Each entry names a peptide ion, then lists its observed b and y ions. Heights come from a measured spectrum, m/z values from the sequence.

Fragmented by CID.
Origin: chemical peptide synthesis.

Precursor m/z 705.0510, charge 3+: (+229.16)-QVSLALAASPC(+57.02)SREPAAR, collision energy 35
• (246.156,20) (y2)
• (317.193,20) (y3)
• (350.198,20) (y6(2+))
• (358.229,210) (b1)
• (393.714,30) (y7(2+))
• (414.246,520) (y4)
• (457.297,190) (b2)
• (473.730,90) (y8(2+))
• (522.256,120) (y9(2+))
• (543.289,120) (y5)
• (544.329,150) (b3)
• (565.772,80) (y10(2+))
• (601.291,80) (y11(2+))
• (636.809,100) (y12(2+))
• (657.413,270) (b4)
• (693.351,200) (y13(2+))
• (728.450,620) (b5)
• (785.932,180) (b13(2+))
• (786.422,130) (y7)
• (828.928,320) (y16(2+))
• (841.534,290) (b6)
• (850.454,1000) (b14(2+))
• (878.462,600) (y17(2+))
• (898.980,60) (b15(2+))
• (912.572,190) (b7)
• (934.499,340) (b16(2+))
• (946.452,30) (y8)
• (970.017,330) (b17(2+))
• (983.609,220) (b8)
• (1043.505,40) (y9)
• (1070.641,110) (b9)
• (1130.537,20) (y10)

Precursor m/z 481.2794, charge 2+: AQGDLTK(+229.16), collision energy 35
• (200.103,270) (b2)
• (257.124,70) (b3)
• (353.221,10) (y4(2+))
• (372.151,320) (b4)
• (376.276,810) (y1)
• (381.732,40) (y5(2+))
• (445.761,180) (y6(2+))
• (477.323,270) (y2)
• (586.283,220) (b6)
• (590.407,470) (y3)
• (705.434,140) (y4)
• (762.456,1000) (y5)

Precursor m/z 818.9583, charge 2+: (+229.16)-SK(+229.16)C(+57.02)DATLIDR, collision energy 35
• (290.146,14) (y2)
• (344.703,14) (y6(2+))
• (402.217,41) (y7(2+))
• (403.230,41) (y3)
• (516.314,68) (y4)
• (561.305,110) (b6(2+))
• (617.362,123) (y5)
• (660.861,82) (y9(2+))
• (674.460,205) (b2)
• (688.399,1000) (y6)
• (731.902,397) (b9(2+))
• (803.426,178) (y7)
• (949.518,891) (b4)
• (963.456,27) (y8)
• (1020.555,41) (b5)
• (1121.603,27) (b6)
• (1234.687,96) (b7)
• (1320.714,14) (y9)
• (1347.771,55) (b8)
• (1462.798,712) (b9)

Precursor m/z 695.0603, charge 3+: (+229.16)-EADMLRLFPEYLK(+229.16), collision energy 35
• (359.213,70) (b1)
• (376.276,220) (y1)
• (430.250,50) (b2)
• (439.763,60) (y5(2+))
• (473.255,220) (b6(2+))
• (489.360,130) (y2)
• (513.297,40) (y6(2+))
• (529.797,50) (b7(2+))
• (545.277,540) (b3)
• (603.331,190) (b8(2+))
• (647.890,30) (y8(2+))
• (651.858,60) (b9(2+))
• (652.423,310) (y3)
• (676.317,140) (b4)
• (704.432,30) (y9(2+))
• (716.379,270) (b10(2+))
• (769.952,1000) (y10(2+))
• (781.466,50) (y4)
• (789.401,70) (b5)
• (797.910,50) (b11(2+))
• (827.465,150) (y11(2+))
• (854.453,120) (b12(2+))
• (862.984,270) (y12(2+))
• (878.518,400) (y5)
• (945.503,40) (b6)
• (1025.587,60) (y6)
• (1138.671,60) (y7)
• (1205.655,30) (b8)

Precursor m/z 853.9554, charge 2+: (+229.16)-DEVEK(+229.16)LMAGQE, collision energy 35
• (345.197,210) (b1)
• (474.240,190) (b2)
• (530.308,280) (b5(2+))
• (535.218,20) (y5)
• (573.308,360) (b3)
• (586.850,770) (b6(2+))
• (648.302,20) (y6)
• (652.370,760) (b7(2+))
• (687.889,1000) (b8(2+))
• (702.351,260) (b4)
• (716.400,450) (b9(2+))
• (780.429,770) (b10(2+))
• (1005.560,230) (y7)
• (1059.609,110) (b5)
• (1134.603,130) (y8)
• (1172.693,120) (b6)
• (1233.671,120) (y9)
• (1303.733,90) (b7)
• (1362.714,140) (y10)
• (1374.770,40) (b8)
• (1431.792,40) (b9)

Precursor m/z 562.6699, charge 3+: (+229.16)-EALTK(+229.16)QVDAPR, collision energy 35
• (175.119,30) (y1)
• (272.172,10) (y2)
• (343.209,410) (y3)
• (359.213,20) (b1)
• (430.250,10) (b2)
• (501.323,40) (b5(2+))
• (543.334,20) (b3)
• (565.353,20) (b6(2+))
• (572.338,10) (y8(2+))
• (614.887,30) (b7(2+))
• (628.880,20) (y9(2+))
• (664.398,60) (y10(2+))
• (672.400,1000) (b8(2+))
• (707.919,140) (b9(2+))
• (756.445,30) (b10(2+))

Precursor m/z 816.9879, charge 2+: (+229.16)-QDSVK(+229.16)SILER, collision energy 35
• (304.162,30) (y2)
• (358.229,120) (b1)
• (417.246,70) (y3)
• (473.256,740) (b2)
• (487.813,30) (y6(2+))
• (508.811,20) (b5(2+))
• (530.330,210) (y4)
• (537.348,30) (y7(2+))
• (552.327,50) (b6(2+))
• (560.288,90) (b3)
• (580.864,1000) (y8(2+))
• (608.869,160) (b7(2+))
• (617.362,190) (y5)
• (638.377,120) (y9(2+))
• (659.356,130) (b4)
• (665.411,360) (b8(2+))
• (729.932,660) (b9(2+))
• (974.620,50) (y6)
• (1016.614,80) (b5)
• (1073.688,80) (y7)
• (1103.646,50) (b6)
• (1160.720,850) (y8)
• (1216.730,30) (b7)
• (1275.747,250) (y9)
• (1329.814,60) (b8)
• (1458.857,510) (b9)

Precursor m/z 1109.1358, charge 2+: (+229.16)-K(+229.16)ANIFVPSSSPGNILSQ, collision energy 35
• (587.428,50) (b1)
• (658.465,40) (b2)
• (701.927,20) (b9(2+))
• (728.394,210) (y7)
• (745.443,50) (b10(2+))
• (772.508,60) (b3)
• (815.426,60) (y8)
• (822.480,30) (b12(2+))
• (879.501,240) (b13(2+))
• (885.592,170) (b4)
• (902.458,40) (y9)
• (936.043,440) (b14(2+))
• (989.490,20) (y10)
• (992.585,340) (b15(2+))
• (1032.661,370) (b5)
• (1036.101,250) (b16(2+))
• (1086.543,610) (y11)
• (1131.729,1000) (b6)
• (1185.611,70) (y12)
• (1228.782,10) (b7)
• (1315.814,40) (b8)
• (1332.679,20) (y13)
• (1402.846,80) (b9)
• (1489.878,210) (b10)
• (1871.079,10) (b14)

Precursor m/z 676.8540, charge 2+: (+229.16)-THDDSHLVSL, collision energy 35
• (219.134,10) (y2)
• (431.286,20) (y4)
• (461.714,410) (b6(2+))
• (468.277,20) (b2)
• (511.749,20) (y9(2+))
• (518.256,770) (b7(2+))
• (567.791,740) (b8(2+))
• (568.345,1000) (y5)
• (583.304,100) (b3)
• (611.307,480) (b9(2+))
• (655.377,140) (y6)
• (698.331,180) (b4)
• (770.404,30) (y7)
• (785.363,50) (b5)
• (922.422,80) (b6)
• (1035.506,30) (b7)

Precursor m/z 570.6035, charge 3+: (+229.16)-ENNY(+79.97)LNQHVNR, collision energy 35
• (175.119,220) (y1)
• (263.148,210) (y4(2+))
• (289.162,350) (y2)
• (327.178,40) (y5(2+))
• (359.213,330) (b1)
• (384.199,240) (y6(2+))
• (388.230,800) (y3)
• (440.741,290) (y7(2+))
• (473.256,560) (b2)
• (525.289,880) (y4)
• (562.256,890) (y8(2+))
• (587.299,630) (b3)
• (619.277,220) (y9(2+))
• (653.348,760) (y5)
• (661.790,720) (b8(2+))
• (676.299,200) (y10(2+))
• (711.324,440) (b9(2+))
• (767.391,930) (y6)
• (768.346,1000) (b10(2+))
• (830.328,730) (b4)
• (880.475,220) (y7)
• (943.412,300) (b5)
• (1057.455,240) (b6)
• (1185.514,170) (b7)

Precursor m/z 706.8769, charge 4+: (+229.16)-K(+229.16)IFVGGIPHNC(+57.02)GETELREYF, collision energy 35
• (294.218,40) (b1(2+))
• (329.150,20) (y2)
• (350.760,60) (b2(2+))
• (424.294,120) (b3(2+))
• (469.967,200) (b9(3+))
• (473.828,70) (b4(2+))
• (502.339,90) (b5(2+))
• (507.982,310) (b10(3+))
• (530.850,620) (b6(2+))
• (551.244,20) (y13(3+))
• (561.325,250) (b11(3+))
• (572.269,20) (y9(2+))
• (580.332,140) (b12(3+))
• (587.428,1000) (b1)
• (614.293,220) (y4)
• (623.347,440) (b13(3+))
• (635.918,50) (b8(2+))
• (652.285,80) (y10(2+))
• (657.029,100) (b14(3+))
• (727.377,240) (y5)
• (737.738,50) (b16(3+))
• (761.469,50) (b10(2+))
• (777.836,20) (y12(2+))
• (789.772,30) (b17(3+))
• (826.362,210) (y13(2+))
• (832.786,80) (b18(3+))
• (841.484,10) (b11(2+))
• (847.581,20) (b3)
• (856.420,90) (y6)
• (887.140,140) (b19(3+))
• (911.415,10) (y15(2+))
• (934.516,10) (b13(2+))
• (939.926,30) (y16(2+))
• (946.649,20) (b4)
• (957.468,230) (y7)
• (989.460,60) (y17(2+))
• (1049.561,10) (b15(2+))
• (1060.692,60) (b6)
• (1062.994,20) (y18(2+))
• (1086.510,60) (y8)
• (1119.536,20) (y19(2+))
• (1143.532,220) (y9)
• (1173.776,120) (b7)
• (1303.562,140) (y10)
• (1417.605,90) (y11)
• (1651.717,10) (y13)